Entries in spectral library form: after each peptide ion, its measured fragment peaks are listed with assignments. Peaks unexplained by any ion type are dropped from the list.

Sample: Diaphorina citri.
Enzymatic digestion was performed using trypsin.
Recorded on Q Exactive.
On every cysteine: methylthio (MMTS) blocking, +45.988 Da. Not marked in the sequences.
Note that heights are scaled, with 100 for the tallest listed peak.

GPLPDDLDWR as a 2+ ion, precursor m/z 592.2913
[916.4150,59.5] "y7+"
[819.3553,11.3] "y6+"
[704.3329,15.4] "y5+"
[458.7082,12.9] "y7++"
[361.1987,69.2] "y2+"
[240.1727,8.8] "a3+"
[175.1193,11.5] "y1+"
[155.0814,99.5] "b2+"
[127.0867,61.4] "a2+"
[86.0969,100.0] "Imm-L/I"
P(correct): 0.99

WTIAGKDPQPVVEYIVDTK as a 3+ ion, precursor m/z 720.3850
[1502.7780,18.6] "y13+"
[1387.7599,45.8] "y12+"
[1162.6356,99.9] "y10+"
[997.5049,37.5] "b9+"
[966.5121,73.4] "y8+"
[936.5050,22.3] "y17++"
[879.9634,29.1] "y16++"
[867.4520,44.7] "y7+"
[772.3997,21.3] "b7+"
[755.3763,16.3] "b7-NH3+"
[738.4000,34.0] "y6+"
[701.3867,14.2] "int(PVVEYI)"
[588.3041,16.2] "b11-H2O++"
[575.3391,19.5] "y5+"
[491.2463,21.9] "int(VVEY)"
[469.2421,14.6] "int(KDPQ)"
[462.2550,21.4] "y4+"
[425.2406,19.9] "int(PVVE)"
[383.2075,28.8] "b3-H2O+"
[372.1880,37.4] "int(AGKD)"
[363.1863,28.9] "y3+"
[301.1514,18.9] "int(GKD)"
[288.1346,41.6] "b2+"
[270.1237,45.9] "b2-H2O+"
[260.1393,24.6] "a2+"
[257.1608,20.1] "int(AGK)"
[248.1602,64.9] "y2+"
[229.1173,12.2] "int(VE)"
[226.1185,37.0] "int(PQ)"
[215.1387,20.3] "int(TI)"
[201.1238,12.9] "int(VE-CO)"
[197.1285,34.5] "int(PV)"
[186.1233,21.9] "int(GK)"
[169.1335,43.2] "int(PV-CO)"
[159.0916,100.0] "Imm-W"
P(correct): 0.99

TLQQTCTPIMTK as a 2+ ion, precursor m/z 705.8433
[1068.4840,16.7] "y9+"
[940.4240,22.7] "y8+"
[839.3729,13.3] "y7+"
[690.3881,13.9] "y6+"
[590.2717,23.0] "y10-H2O++ isotope"
[589.7722,22.1] "y10-H2O++"
[589.3357,36.8] "y5+"
[379.2006,19.8] "y3+"
[343.1976,10.0] "b3+"
[325.1871,5.7] "b3-H2O+"
[257.1236,14.1] "int(QQ)"
[248.1604,20.5] "y2+"
[242.1494,9.6] "int(LQ)"
[230.1502,5.6] "y2-H2O+"
[215.1386,23.4] "b2+"
[211.1428,5.6] "int(PI)"
[187.1439,100.0] "a2+"
[183.1484,8.4] "int(PI-CO)"
[147.1122,11.1] "y1+"
[129.1022,16.0] "y1-H2O+"
[101.0712,50.9] "Imm-Q"
P(correct): 0.99